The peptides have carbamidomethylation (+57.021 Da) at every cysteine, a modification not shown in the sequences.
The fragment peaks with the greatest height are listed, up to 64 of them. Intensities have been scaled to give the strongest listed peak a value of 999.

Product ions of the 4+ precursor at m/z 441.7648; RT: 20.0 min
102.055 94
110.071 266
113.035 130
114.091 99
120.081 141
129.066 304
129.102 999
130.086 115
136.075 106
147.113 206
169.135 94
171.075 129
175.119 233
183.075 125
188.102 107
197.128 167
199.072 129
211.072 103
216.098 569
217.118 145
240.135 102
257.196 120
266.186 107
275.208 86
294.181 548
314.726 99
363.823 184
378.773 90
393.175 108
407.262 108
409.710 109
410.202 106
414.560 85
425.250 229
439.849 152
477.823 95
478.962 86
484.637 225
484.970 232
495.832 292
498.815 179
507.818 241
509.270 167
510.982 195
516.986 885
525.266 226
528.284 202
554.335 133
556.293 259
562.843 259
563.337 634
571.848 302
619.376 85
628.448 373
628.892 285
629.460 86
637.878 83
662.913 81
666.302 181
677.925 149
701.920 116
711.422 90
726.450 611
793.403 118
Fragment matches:
y1 +K: 147.113
y2 +K: 275.208
y5 +PKK: 628.448
y5(2+): 314.726
y6(2+) +K: 378.773
y8(2+) +EE: 507.818
y9(2+) +Q: 571.848
y11(2+) +VI: 677.925
y12(2+) +P: 726.450
y12(3+): 484.637
y13(3+) +P: 516.986
b2 +TN: 216.098
b4 +PP: 410.202
b5 +V: 509.270
y1-18: 129.102
y1-17: 130.086
y2-18: 257.196
y8-18(2+): 498.815
y9-18(2+): 562.843
y9-17(2+): 563.337
b2-17: 199.072
b4-17: 393.175
a2: 188.102
internal-PV-28: 169.135
internal-PV: 197.128
internal-PPV: 294.181
internal-PPVI: 407.262
Imm-E: 102.055
y12(3+) M+1: 484.970
Suggested sequence: TNPPVIQEEKPKKKK
How sure: firm, 99%
Calculated mass: 1763.0305 Da
Precursor mass error: -0.2 ppm
Explained intensity: 60%
Backbone bonds with an ion: 10 of 14
Protein match: Protein disulfide-isomerase A3 (PDIA3, P30101)
Species: Homo sapiens
Measured neutral mass: 1763.030 Da

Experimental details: Taxon: Homo sapiens. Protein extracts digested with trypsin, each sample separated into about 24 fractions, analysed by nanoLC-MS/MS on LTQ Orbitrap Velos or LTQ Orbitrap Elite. Dissociation method: HCD.